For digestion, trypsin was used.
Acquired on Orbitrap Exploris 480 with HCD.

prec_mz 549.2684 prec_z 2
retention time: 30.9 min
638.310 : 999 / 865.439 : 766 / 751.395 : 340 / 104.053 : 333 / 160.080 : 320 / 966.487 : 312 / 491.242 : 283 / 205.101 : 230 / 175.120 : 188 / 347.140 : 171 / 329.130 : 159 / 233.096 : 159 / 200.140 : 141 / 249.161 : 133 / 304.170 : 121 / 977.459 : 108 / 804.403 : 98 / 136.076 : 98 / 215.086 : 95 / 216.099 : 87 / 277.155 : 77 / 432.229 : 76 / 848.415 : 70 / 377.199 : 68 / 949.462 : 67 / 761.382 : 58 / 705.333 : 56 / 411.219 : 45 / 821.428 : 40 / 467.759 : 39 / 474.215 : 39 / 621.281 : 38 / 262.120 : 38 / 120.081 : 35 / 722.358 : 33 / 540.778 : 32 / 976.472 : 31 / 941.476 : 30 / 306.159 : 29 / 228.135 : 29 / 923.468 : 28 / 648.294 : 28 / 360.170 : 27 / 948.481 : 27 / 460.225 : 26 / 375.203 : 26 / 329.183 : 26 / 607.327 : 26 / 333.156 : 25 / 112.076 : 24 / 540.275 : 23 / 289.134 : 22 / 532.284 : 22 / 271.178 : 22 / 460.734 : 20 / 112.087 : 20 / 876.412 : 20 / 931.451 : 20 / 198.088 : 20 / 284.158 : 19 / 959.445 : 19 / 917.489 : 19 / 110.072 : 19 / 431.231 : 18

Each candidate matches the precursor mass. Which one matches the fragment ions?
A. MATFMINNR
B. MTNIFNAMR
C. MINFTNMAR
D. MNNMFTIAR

B - MTNIFNAMR. b and y ions that find a matching peak: 2 for A, 11 for B, 4 for C and 2 for D.

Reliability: 99%
Fragment ions: 104.053: immonium M; 112.087: immonium R-NH3; 120.081: immonium F; 175.120: y1; 198.088: int. TN-H2O; 200.140: int. NI-CO; 205.101: a2; 215.086: b2-H2O; 216.099: int. TN; 228.135: int. NI; 233.096: b2; 262.120: int. FN; 289.134: y2-NH3; 306.159: y2; 329.130: b3-H2O; 329.183: int. TNI; 333.156: int. FNA; 347.140: b3; 360.170: y3-NH3; 375.203: int. NIF; 377.199: y3; 432.229: a4; 460.225: b4; 474.215: y4-NH3; 491.242: y4; 621.281: y5-NH3; 638.310: y5; 751.395: y6; 848.415: y7-NH3; 865.439: y7; 948.481: y8-H2O; 949.462: y8-NH3; 966.487: y8